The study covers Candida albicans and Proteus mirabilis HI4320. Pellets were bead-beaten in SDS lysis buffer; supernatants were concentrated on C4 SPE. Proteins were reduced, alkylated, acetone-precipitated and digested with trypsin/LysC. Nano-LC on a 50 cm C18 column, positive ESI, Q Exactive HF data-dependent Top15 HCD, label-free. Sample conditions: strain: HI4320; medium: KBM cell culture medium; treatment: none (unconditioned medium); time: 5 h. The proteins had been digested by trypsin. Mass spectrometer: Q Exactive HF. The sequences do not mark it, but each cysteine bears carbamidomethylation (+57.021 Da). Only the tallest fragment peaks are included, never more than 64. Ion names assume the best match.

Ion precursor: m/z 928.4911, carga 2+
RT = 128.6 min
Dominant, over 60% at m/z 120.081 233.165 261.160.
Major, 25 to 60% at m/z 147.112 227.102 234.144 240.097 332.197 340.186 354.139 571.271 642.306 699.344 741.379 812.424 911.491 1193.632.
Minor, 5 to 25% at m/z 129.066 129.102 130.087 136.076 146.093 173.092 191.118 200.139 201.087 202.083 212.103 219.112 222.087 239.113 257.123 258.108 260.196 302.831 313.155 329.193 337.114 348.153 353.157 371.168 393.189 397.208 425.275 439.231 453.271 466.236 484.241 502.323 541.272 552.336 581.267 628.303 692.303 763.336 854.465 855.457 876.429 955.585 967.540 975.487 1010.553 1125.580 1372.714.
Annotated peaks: {"147.11": "y1 +K", "260.20": "y2 +I", "502.32": "y4 +EL", "955.59": "y9", "1372.71": "y13", "257.12": "b2 +QQ", "371.17": "b3 +N", "129.10": "y1-18", "130.09": "y1-17", "855.46": "y16-18^2+", "239.11": "b2-18", "240.10": "b2-17", "353.16": "b3-18", "354.14": "b3-17", "466.24": "b4-18", "581.27": "b5-18"}
Proposed peptide: QQNIDTSNGPSLVELIK
Reliability: 0.90
PTMs: none
Calculated mass: 1854.9687 Da
Bond coverage: 7 of 16
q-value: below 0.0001
Taxon: Proteus mirabilis
Precursor neutral mass: 1854.968 Da
Stretches of unproven order: D5-N8, G9-V13, E14-L15
Further peaks fit a co-eluting peptide: LFAESNPELIVASSYSK [z=2] - y2 234.14, b2 261.16, b3 332.20, y3 397.21, y4 484.24, y5 571.27, y6 642.31, y7 741.38, y9 967.54, y11 1193.63